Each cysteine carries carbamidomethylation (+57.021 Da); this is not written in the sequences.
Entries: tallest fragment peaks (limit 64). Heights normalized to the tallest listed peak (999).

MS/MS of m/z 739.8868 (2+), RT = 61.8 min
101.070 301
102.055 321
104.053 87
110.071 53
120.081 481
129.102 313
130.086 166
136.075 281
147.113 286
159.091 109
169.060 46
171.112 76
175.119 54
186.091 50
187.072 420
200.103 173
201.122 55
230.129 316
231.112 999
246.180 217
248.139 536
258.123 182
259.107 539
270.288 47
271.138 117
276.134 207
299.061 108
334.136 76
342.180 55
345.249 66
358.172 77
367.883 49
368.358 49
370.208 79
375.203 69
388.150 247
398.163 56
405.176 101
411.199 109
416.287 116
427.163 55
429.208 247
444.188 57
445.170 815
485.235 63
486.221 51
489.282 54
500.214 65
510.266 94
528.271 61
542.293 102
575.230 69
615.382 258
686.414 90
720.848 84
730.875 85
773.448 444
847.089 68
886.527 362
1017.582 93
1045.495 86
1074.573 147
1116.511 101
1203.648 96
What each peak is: 101.070 (a1), 102.055 (immonium E), 104.053 (immonium M), 120.081 (immonium F), 129.102 (y1-H2O), 130.086 (y1-NH3), 147.113 (y1), 169.060 (int EG-H2O), 171.112 (int AV), 187.072 (int EG), 200.103 (int AQ), 201.122 (int LS), 246.180 (y2), 248.139 (a2), 258.123 (b2-H2O), 259.107 (b2-NH3), 271.138 (int AAQ), 276.134 (b2), 334.136 (int FEG), 345.249 (y3), 358.172 (int SAAQ), 370.208 (int AQAV), 388.150 (b3-NH3), 405.176 (b3), 416.287 (y4), 444.188 (b4-H2O), 445.170 (b4-NH3), 575.230 (b5-H2O), 615.382 (y6), 686.414 (y7), 730.875 (prec-H2O++), 773.448 (y8), 886.527 (y9), 1017.582 (y10), 1045.495 (b10-H2O), 1116.511 (b11-H2O), 1203.648 (y12)
Best match: QFEGMLSAAQAVVK [confident]
PTMs: none
Formula: C65H107N17O20S
Theoretical neutral mass: 1477.7599 Da
Precursor error: -0.6 ppm
Cleavages seen: 11 of 13
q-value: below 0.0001
Observed mass: 1477.759 Da
Stretches of unproven order: Q1-F2, A9-Q10

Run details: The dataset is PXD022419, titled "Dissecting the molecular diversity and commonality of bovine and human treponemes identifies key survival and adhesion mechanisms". Experimental condition: material: cell pellet. Proteolysis was carried out with trypsin. Analysis was carried out on Q Exactive.